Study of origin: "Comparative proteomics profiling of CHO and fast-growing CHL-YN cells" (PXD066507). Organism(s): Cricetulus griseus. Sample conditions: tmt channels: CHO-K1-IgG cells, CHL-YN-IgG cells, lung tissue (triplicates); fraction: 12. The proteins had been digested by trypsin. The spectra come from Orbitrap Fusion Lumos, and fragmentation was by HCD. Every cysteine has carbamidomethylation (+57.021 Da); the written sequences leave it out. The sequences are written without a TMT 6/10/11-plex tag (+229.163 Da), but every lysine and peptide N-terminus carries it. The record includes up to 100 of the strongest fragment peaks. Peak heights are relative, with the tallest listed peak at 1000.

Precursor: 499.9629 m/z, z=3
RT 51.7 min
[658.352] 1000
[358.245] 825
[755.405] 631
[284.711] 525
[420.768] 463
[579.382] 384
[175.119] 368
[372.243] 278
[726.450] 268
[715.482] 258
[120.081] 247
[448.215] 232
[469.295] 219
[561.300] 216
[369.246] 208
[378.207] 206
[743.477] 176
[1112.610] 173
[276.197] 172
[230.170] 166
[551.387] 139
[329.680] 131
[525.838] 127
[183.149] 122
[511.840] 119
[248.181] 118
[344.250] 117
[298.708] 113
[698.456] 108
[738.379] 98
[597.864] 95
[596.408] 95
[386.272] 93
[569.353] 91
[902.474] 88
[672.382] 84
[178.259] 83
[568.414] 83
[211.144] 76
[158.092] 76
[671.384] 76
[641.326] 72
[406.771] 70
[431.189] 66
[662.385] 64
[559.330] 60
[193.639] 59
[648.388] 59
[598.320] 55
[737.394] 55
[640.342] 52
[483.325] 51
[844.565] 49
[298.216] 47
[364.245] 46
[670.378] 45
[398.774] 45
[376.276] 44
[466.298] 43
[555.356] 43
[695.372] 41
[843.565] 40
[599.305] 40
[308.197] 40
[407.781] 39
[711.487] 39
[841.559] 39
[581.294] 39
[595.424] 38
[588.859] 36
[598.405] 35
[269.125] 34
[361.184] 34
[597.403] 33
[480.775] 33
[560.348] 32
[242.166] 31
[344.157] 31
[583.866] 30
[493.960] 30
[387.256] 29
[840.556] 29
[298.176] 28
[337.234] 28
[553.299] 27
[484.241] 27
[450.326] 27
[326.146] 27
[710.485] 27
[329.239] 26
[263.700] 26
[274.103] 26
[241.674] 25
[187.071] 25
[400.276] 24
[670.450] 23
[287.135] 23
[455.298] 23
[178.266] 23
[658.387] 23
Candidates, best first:
- RPIFPPLSGER [99%]
Monoisotopic mass: 1496.8666 Da
Error: +0.2 ppm
Share of listed intensity explained: 65%
Cleavages seen: 10 of 10
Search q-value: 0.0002
Precursor neutral mass: 1496.867 Da
Marked peaks: 120.081: F immonium; 158.092: y1-NH3; 175.119: y1; 183.149: int. PI-CO; 187.071: int. GE; 193.639: b1 2+; 211.144: int. PI; 230.170: intact tag; 242.166: b2 2+; 274.103: int. SGE; 287.135: y2-NH3; 298.176: int. PLS; 298.708: b3 2+; 308.197: int. PPL; 329.680: y6 2+; 344.157: y3-NH3; 361.184: y3; 372.243: b4 2+; 378.207: y7 2+; 386.272: b1; 420.768: b5 2+; 431.189: y4-NH3; 448.215: y4; 466.298: b2-NH3; 469.295: b6 2+; 483.325: b2; 484.241: int. PLSGE; 493.960: p-H2O 3+; 525.838: b7 2+; 560.348: b8-H2O 2+; 561.300: y5; 568.414: a3; 569.353: b8 2+; 579.382: b3-NH3; 581.294: int. PPLSGE; 588.859: b9-H2O 2+; 596.408: b3; 597.864: b9 2+; 640.342: y6-H2O; 641.326: y6-NH3; 658.352: y6; 662.385: b10 2+; 715.482: a4; 726.450: b4-NH3; 737.394: y7-H2O; 738.379: y7-NH3; 743.477: b4; 755.405: y7; 902.474: y8; 1112.610: y10